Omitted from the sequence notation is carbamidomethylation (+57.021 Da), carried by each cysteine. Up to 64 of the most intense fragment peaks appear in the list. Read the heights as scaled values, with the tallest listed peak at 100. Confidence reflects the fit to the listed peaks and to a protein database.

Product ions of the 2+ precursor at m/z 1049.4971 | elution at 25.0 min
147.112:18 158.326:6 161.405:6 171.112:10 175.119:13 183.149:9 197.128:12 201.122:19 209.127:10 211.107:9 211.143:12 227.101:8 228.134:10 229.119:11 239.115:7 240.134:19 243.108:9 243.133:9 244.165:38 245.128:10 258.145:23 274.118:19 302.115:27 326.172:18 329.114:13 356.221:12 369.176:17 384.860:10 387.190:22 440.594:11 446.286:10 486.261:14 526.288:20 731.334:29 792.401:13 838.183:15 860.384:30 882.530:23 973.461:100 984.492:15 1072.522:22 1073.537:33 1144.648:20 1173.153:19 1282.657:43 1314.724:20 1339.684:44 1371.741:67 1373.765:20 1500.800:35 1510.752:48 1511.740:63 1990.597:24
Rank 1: DWASQGNGPLVLEYETYR, 0.99
Chemical formula: C94H136N24O31
Calculated monoisotopic mass: 2096.9803 Da
Precursor error: -0.3 ppm
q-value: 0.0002
Taxon: Candida albicans
Observed mass: 2096.980 Da
Assigned peaks: 175.119 = y1, 731.334 = y5, 860.384 = y6, 973.461 = y7, 1072.522 = y8, 1282.657 = y10, 1339.684 = y11, 1510.752 = y13, 302.115 = b2, 274.118 = a2
Probably mixed in: ISGLEVEGPTSFPVESLIPK [z=2] - 147.112 = y1, 201.122 = b2, 244.165 = y2, 258.145 = b3, 882.530 = y8, 1314.724 = y12, 1371.741 = y13, 1500.800 = y14

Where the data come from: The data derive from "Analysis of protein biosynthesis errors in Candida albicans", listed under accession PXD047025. The sample is from Candida albicans. Sample details: strain: T0; genotype: wild type; material: cells; medium: YPD; time: exponential phase (OD 1.0-1.5). The digestion used trypsin. Measurements were performed with Q Exactive as the instrument.